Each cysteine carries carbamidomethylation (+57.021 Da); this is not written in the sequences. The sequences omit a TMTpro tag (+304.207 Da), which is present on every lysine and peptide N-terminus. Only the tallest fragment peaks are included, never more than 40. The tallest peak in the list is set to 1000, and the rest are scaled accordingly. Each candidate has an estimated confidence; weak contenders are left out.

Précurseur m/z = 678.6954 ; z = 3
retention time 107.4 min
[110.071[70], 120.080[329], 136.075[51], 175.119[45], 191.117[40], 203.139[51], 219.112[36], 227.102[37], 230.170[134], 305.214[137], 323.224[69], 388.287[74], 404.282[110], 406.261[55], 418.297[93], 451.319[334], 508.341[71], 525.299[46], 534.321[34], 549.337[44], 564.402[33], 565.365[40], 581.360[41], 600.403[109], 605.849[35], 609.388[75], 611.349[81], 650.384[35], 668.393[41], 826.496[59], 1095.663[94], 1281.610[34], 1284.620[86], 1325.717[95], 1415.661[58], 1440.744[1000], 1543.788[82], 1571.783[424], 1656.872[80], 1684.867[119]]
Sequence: TQEKDDDMLFAL (confidence 0.99)
Precursor error: +0.4 ppm
Bonds covered: 9 of 11
Protein: Target of Myb1 membrane trafficking protein (Tom1, O88746)
Protein's organism: Mus musculus
Order not fixed by the main ion series: E3-K4, A11-L12
Interpreted peaks: {"y2+ +AL": 203.139, "b1+ +T": 406.261, "b2+ +Q": 534.321, "b4+ +EK": 1095.663, "b5++ +D": 605.849, "b6+ +D": 1325.717, "b7+ +D": 1440.744, "b8+ +M": 1571.783, "b9+ +L": 1684.867, "a8+": 1543.788, "a9+": 1656.872, "int FA-CO": 191.117, "int FA": 219.112, "imm F": 120.080, "whole tag": 305.214}

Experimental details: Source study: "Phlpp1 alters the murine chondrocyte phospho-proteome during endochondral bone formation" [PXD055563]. Organism of origin: Mus musculus. Sample conditions: material: chondrocytes; extract: total protein (unenriched); fraction: 09. Digest: trypsin. Data acquired on Orbitrap Fusion Lumos.